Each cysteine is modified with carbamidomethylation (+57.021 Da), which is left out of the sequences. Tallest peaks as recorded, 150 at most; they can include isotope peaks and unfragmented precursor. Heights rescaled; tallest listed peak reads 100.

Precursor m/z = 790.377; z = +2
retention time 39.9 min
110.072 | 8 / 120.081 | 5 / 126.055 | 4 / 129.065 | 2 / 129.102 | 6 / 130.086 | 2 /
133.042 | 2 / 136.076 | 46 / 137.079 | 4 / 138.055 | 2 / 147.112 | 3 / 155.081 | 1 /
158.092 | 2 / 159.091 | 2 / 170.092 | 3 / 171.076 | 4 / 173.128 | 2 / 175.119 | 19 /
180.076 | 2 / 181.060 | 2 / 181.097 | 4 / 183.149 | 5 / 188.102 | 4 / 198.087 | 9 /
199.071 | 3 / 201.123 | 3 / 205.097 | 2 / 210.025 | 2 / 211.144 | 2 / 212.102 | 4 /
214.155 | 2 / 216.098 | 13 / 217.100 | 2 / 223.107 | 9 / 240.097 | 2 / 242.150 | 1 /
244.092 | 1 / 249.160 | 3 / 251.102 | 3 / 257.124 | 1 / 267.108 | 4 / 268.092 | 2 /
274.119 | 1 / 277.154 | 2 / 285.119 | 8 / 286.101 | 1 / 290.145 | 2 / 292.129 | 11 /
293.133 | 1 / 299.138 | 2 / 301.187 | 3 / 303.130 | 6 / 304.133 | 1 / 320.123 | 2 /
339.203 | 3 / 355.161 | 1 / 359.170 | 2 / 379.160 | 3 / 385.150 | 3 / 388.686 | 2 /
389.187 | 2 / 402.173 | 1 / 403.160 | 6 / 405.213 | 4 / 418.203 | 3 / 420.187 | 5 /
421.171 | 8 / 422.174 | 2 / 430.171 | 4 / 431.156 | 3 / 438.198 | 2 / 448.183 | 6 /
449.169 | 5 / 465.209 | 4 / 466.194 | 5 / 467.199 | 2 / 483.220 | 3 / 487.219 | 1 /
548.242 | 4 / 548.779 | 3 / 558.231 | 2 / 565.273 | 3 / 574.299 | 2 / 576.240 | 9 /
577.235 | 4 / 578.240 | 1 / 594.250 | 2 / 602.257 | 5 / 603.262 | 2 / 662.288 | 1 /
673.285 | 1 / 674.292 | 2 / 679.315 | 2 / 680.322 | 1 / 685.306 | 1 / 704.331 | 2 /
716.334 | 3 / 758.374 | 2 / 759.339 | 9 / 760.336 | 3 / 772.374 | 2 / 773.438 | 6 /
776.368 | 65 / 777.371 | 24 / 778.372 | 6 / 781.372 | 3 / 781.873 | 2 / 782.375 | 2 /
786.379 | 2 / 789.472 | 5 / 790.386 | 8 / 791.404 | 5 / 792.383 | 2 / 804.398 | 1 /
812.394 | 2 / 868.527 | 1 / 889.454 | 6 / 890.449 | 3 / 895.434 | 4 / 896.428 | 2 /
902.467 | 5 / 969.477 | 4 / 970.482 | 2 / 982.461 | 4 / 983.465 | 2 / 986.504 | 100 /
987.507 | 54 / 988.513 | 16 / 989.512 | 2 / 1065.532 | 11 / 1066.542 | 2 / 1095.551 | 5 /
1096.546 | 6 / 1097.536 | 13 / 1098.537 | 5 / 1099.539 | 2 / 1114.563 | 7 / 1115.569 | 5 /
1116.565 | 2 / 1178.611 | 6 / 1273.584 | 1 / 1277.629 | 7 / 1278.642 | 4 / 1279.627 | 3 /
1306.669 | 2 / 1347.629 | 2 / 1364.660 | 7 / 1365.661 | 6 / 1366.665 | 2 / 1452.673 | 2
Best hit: QSSYQPIPNFQDR 0.99
Molecular formula: C69H102N20O23 | Calculated mass: 1578.7427 Da | Taxon: Ovis aries | Measured neutral mass: 1578.739 Da | Order taken from the database: Q1-S2
Peak assignments: {"986.504": "y(8)", "776.368": "y(6)", "987.507": "y(8) 13C", "136.076": "Imm-Y", "777.371": "y(6) 13C", "175.119": "y(1)", "988.513": "y(8) 13C2", "216.098": "b(2)", "1097.536": "y(9)-NH3", "292.129": "internal-YQ", "576.240": "b(5)-H2O", "759.339": "y(6)-NH3", "198.087": "b(2)-H2O", "223.107": "internal-SY-CO", "285.119": "b(3)-H2O", "1114.563": "y(9)", "1364.660": "y(11)", "1277.629": "y(10)", "448.183": "b(4)-H2O", "889.454": "y(7)", "778.372": "y(6) 13C2", "303.130": "b(3)", "1365.661": "y(11) 13C", "1096.546": "y(9)-H2O", "466.194": "b(4)", "1098.537": "y(9)-NH3 13C", "449.169": "b(4)-NH3", "1115.569": "y(9) 13C", "120.081": "Imm-F", "602.257": "internal-PNFQD", "183.149": "internal-PI-CO", "969.477": "y(8)-NH3", "212.102": "internal-PN", "188.102": "a(2)", "548.242": "y(4)-NH3", "1278.642": "y(10) 13C", "137.079": "Imm-Y 13C", "251.102": "internal-SY", "565.273": "y(4)", "781.372": "parent-H2O^2", "199.071": "b(2)-NH3", "760.336": "y(6)-NH3 13C", "339.203": "internal-QPI", "548.779": "y(9)-H2O^2", "418.203": "y(3)", "379.160": "internal-SYQ", "679.315": "y(5)", "438.198": "a(4)", "782.375": "parent-H2O^2 13C2", "786.379": "b(7)-H2O", "989.512": "y(8) 13C3", "970.482": "y(8)-NH3 13C", "594.250": "b(5)", "1116.565": "y(9) 13C2", "359.170": "internal-PNF", "1099.539": "y(9)-NH3 13C2", "1366.665": "y(11) 13C2", "388.686": "y(6)^2", "781.873": "parent-H2O^2 13C", "211.144": "internal-PI", "603.262": "internal-PNFQD 13C", "1347.629": "y(11)-NH3", "217.100": "b(2) 13C", "467.199": "b(4) 13C", "158.092": "y(1)-NH3", "389.187": "y(6)^2 13C", "290.145": "y(2)", "1273.584": "b(11)-NH3", "293.133": "internal-YQ 13C", "680.322": "y(5) 13C", "662.288": "y(5)-NH3", "304.133": "b(3) 13C", "286.101": "b(3)-NH3", "244.092": "internal-QD"}

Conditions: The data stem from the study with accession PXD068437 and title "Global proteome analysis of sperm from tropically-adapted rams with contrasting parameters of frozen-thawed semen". Sample source (organism): Ovis aries. The sample: strain: hair sheep. Digest: trypsin. The experiment used Q Exactive Plus as its mass spectrometer.